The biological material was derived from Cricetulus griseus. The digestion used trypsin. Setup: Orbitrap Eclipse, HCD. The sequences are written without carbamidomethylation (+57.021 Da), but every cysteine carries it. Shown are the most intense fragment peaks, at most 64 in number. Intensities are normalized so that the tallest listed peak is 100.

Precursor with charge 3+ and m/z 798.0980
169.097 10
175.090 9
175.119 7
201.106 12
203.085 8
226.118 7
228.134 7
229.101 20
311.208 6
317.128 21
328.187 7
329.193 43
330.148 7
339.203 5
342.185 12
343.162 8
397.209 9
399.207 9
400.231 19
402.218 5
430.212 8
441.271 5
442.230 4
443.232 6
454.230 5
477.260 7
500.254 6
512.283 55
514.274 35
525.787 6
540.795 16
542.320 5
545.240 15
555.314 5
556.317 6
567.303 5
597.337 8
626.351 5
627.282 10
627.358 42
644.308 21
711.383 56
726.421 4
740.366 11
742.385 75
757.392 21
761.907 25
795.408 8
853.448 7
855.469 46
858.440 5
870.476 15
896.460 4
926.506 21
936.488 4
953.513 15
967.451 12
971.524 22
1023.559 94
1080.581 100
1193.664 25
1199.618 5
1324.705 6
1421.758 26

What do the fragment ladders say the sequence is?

The precursor appears at m/z 798.0980 with charge 3+; its neutral mass is 2391.272 Da.

The y ladder begins at 19.018 (water plus a proton) and is read from the C-terminus:
y1 175.119: +156.101 = R
y3 329.193: +154.074 = a gap that fits G + P (order open)
y4 400.231: +71.038 = A
y5 514.274: +114.043 = N
y6 627.358: +113.084 = L/I
y7 742.385: +115.027 = D
y8 855.469: +113.084 = L/I
y9 926.506: +71.037 = A
y10 1023.559: +97.053 = P
y11 1080.581: +57.022 = G
y12 1193.664: +113.083 = L/I
y13 1324.705: +131.041 = M
y14 1421.758: +97.053 = P
Subtract the last y ion from the whole peptide (MH+): 970.52 = unidentified residues

b ladder (N-terminus first), start = proton (1.007):
b2 203.085: +202.078 = a gap that fits A + M, or D + S, or T + T (order open)
b3 317.128: +114.043 = N
b4 430.212: +113.084 = L/I
b5 545.240: +115.028 = D
b6 644.308: +99.068 = V
b7 757.392: +113.084 = L/I
b8 870.476: +113.084 = L/I
b9 971.524: +101.048 = T
b11 1199.618: +228.094 = a gap that fits D + L/I, or E + V, or M + P, or N + N (order open)

Putting the steps together: [gap 202.078]NLDVLLTPMLGPALDLNA[gap 154.074]R. This is not a full sequence. L is written for L/I.

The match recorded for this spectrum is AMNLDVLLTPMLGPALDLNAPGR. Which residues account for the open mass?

AM accounts for the 202.078 gap (calc. 202.078).
PG accounts for the 154.074 gap (calc. 154.074).
Calculated mass 2391.265 Da; observed 2391.272 Da.

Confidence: confident
Ion assignments: 175.119: y1, 329.193: y3, 400.231: y4, 514.274: y5, 627.358: y6, 742.385: y7, 855.469: y8, 926.506: y9, 1023.559: y10, 512.283: y10^2, 1080.581: y11, 540.795: y11^2, 1193.664: y12, 597.337: y12^2, 1324.705: y13, 1421.758: y14, 711.383: y14^2, 761.907: y15^2, 203.085: b2, 317.128: b3, 430.212: b4, 545.240: b5, 644.308: b6, 757.392: b7, 870.476: b8, 971.524: b9, 1199.618: b11, 627.282: b6-NH3, 740.366: b7-NH3, 853.448: b8-NH3, 953.513: b9-H2O, 175.090: a2, 402.218: a4, 169.097: int. PA, 201.106: int. PM-CO, 226.118: int. GPA, 228.134: int. NL, 229.101: int. PM, 328.187: int. LDV, 330.148: int. TPM, 339.203: int. LGPA, 342.185: int. PML, 343.162: int. NLD, 397.209: int. PALD, 399.207: int. PMLG, 441.271: int. LDVL, 442.230: int. NLDV, 443.232: int. LTPM